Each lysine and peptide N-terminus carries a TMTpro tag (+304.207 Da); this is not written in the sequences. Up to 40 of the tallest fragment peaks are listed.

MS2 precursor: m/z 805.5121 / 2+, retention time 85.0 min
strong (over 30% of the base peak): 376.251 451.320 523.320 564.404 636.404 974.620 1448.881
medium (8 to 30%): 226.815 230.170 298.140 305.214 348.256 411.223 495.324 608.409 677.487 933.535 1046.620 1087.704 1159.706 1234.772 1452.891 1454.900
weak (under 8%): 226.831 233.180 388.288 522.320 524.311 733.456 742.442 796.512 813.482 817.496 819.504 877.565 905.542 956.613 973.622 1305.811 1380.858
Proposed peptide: AFLPAEIIK, 0.99
Formula: C65[13C]14H130N12[15N]4O18
Precursor error: -0.2 ppm
Intensity explained: 81%
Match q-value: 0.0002
Taxon: Bdellovibrio bacteriovorus
Neutral mass: 1609.010 Da
Fragment assignments:
m/z 298.140: int PAE
m/z 305.214: cleaved tag
m/z 348.256: a1
m/z 376.251: b1
m/z 411.223: int LPAE
m/z 451.320: y1
m/z 495.324: a2
m/z 523.320: b2
m/z 524.311: int PAEII
m/z 564.404: y2
m/z 608.409: a3
m/z 636.404: b3
m/z 677.487: y3
m/z 733.456: b4
m/z 796.512: p-H2O 2+
m/z 877.565: y5
m/z 905.542: a6
m/z 933.535: b6
m/z 956.613: y6-H2O
m/z 974.620: y6
m/z 1046.620: b7
m/z 1087.704: y7
m/z 1159.706: b8
m/z 1234.772: y8

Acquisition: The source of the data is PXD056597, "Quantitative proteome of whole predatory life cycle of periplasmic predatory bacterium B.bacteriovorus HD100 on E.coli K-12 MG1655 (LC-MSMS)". The biological source of the sample is Bdellovibrio bacteriovorus HD100. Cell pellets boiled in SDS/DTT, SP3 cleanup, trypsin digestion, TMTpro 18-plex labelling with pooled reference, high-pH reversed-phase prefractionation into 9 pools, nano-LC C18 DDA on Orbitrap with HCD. Recorded for this sample: strain: HD100 and K-12 MG1655; material: cell pellet; genotype: wild type; medium: Ca/HEPES buffer. The proteins had been digested by trypsin. Measurements were performed with Orbitrap Fusion Lumos as the instrument.